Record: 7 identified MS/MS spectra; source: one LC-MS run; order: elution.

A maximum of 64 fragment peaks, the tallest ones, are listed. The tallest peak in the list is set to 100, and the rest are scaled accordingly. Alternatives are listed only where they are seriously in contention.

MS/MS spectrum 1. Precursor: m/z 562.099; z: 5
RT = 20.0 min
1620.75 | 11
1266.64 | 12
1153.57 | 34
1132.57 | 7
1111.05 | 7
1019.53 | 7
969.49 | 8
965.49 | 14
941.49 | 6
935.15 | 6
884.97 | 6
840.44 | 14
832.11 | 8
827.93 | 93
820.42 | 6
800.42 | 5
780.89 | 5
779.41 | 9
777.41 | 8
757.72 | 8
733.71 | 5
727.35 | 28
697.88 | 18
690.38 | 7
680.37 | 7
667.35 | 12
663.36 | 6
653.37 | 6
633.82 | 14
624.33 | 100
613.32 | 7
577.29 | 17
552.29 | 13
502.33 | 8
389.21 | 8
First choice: AAGIPKAC[Carbamidomethyl]GVNIPYKISTSTNC[Carbamidomethyl]KTVR, probability 90%
PTMs: carbamidomethylation on C8 and carbamidomethylation on C22
Ion assignments: {"y(5)": 663.36, "y(6)": 777.41, "y(8)": 965.49, "y(10)": 1153.57, "y(10)^2": 577.29, "y(11)": 1266.64, "y(11)^2": 633.82, "y(12)^2": 697.88, "y(13)^2": 779.41, "y(14)^2": 827.93, "y(14)^3": 552.29, "y(16)^2": 941.49, "y(18)^2": 1019.53, "y(22)^3": 832.11}

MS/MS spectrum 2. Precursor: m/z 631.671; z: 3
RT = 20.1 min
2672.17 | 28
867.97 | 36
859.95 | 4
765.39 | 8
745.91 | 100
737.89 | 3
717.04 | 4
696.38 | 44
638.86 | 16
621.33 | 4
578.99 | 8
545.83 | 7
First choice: SALMVDADQVEKFRKR, probability 90%
PTMs: none
Ion assignments: {"y(8)^2": 545.83, "y(10)^2": 638.86, "y(11)^2": 696.38, "y(12)^2": 745.91, "y(14)^2": 867.97, "y(14)^3": 578.99, "b(15)^2": 859.95}

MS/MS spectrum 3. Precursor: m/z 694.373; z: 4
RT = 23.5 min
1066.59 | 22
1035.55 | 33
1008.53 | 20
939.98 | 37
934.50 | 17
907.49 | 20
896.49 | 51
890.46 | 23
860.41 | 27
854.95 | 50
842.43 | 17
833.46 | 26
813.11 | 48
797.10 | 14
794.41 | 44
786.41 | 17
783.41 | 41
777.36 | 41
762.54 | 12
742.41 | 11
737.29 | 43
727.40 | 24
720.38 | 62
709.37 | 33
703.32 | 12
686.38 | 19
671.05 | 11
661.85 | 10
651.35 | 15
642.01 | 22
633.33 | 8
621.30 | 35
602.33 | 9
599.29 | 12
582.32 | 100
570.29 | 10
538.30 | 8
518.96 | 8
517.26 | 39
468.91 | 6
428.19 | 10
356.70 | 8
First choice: DNVRNIAIVAHVDHGKTTLVDSMLR, probability 99%
PTMs: none
Ion assignments: {"y(5)": 621.30, "y(6)": 720.38, "y(7)": 833.46, "y(8)": 934.50, "y(9)": 1035.55, "y(10)^2": 582.32, "y(14)^2": 786.41, "y(15)^2": 854.95, "y(15)^3": 570.29, "y(16)^2": 890.46, "y(17)^2": 939.98, "b(5)": 599.29, "b(7)": 783.41, "b(8)": 896.49, "b(10)": 1066.59, "b(11)^2": 602.33, "b(13)^2": 709.37}

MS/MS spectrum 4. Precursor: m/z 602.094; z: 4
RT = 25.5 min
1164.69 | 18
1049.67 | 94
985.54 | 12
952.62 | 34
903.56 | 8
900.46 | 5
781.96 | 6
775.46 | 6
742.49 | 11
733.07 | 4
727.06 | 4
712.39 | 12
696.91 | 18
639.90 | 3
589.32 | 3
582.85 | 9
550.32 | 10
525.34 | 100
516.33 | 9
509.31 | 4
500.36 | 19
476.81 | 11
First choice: IIAGTAANMGIDIDPPILEPKKK, probability 90%
PTMs: none
Ion assignments: {"y(4)": 500.36, "y(6)": 742.49, "y(8)": 952.62, "y(8)^2": 476.81, "y(9)": 1049.67, "y(9)^2": 525.34, "y(10)": 1164.69, "y(10)^2": 582.85, "y(12)^2": 696.91, "y(14)^2": 781.96, "y(21)^3": 727.06, "b(8)": 712.39, "b(10)": 900.46, "y(9)-18^2": 516.33, "b(6)-18": 509.31}

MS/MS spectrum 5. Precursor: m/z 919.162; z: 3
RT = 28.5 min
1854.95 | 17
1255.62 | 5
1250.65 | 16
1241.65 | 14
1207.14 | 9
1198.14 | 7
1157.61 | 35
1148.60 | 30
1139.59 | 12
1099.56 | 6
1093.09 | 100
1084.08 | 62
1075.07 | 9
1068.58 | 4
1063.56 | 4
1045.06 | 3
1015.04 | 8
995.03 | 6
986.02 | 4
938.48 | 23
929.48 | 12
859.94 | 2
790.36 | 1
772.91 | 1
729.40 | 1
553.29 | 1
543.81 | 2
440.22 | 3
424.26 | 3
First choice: AALSVEPVLPSFTEIDSGNLRIDRR, probability 90%
PTMs: none
Ion assignments: {"y(9)^2": 543.81, "y(13)^2": 772.91, "y(16)^2": 938.48, "y(17)^2": 995.03, "y(19)^2": 1093.09, "y(20)^2": 1157.61, "y(21)^2": 1207.14, "y(22)^2": 1250.65, "y(16)-18^2": 929.48, "y(17)-18^2": 986.02, "y(19)-18^2": 1084.08, "y(20)-18^2": 1148.60, "y(21)-18^2": 1198.14, "y(22)-18^2": 1241.65, "b(6)-18": 553.29}

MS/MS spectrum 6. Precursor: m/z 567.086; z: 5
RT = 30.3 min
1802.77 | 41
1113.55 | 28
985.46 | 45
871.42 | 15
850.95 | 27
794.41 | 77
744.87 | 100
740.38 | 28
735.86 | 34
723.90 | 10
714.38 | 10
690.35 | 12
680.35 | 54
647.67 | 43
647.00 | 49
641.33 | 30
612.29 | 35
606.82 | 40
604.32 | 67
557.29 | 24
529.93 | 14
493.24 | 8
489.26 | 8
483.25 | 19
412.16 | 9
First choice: LFEGQNWQQLVEFVKNMKEGGHGR, probability 90%
PTMs: none
Ion assignments: {"y(6)": 612.29, "y(7)": 740.38, "y(8)": 871.42, "y(9)": 985.46, "y(9)^2": 493.24, "y(10)": 1113.55, "y(10)^2": 557.29, "y(11)^2": 606.82, "y(12)^2": 680.35, "y(13)^2": 744.87, "y(14)^2": 794.41, "y(14)^3": 529.93, "y(15)^2": 850.95, "y(13)-18^2": 735.86}

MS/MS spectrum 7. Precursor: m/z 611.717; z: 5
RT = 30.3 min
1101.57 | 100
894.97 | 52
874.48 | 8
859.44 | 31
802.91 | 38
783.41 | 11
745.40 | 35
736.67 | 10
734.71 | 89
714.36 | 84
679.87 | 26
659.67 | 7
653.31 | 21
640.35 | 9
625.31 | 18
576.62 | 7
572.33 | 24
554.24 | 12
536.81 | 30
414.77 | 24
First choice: SIGMIDHVPGMKALDMNTAEDAIVRLTR, probability 90%
PTMs: none
Ion assignments: {"y(7)^2": 414.77, "y(9)^2": 536.81, "y(10)^2": 572.33, "y(12)^2": 679.87, "y(13)^2": 745.40, "y(14)^2": 802.91, "y(15)^2": 859.44, "y(16)^2": 894.97, "y(20)^2": 1101.57, "y(20)^3": 734.71, "b(12)-17^2": 625.31}

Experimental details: Taxonomy: Arabidopsis thaliana. The sample: material: rosette leaf, StrepTactin affinity eluate. Protein digestion was performed with trypsin. Tandem mass spectra were obtained on Q Exactive.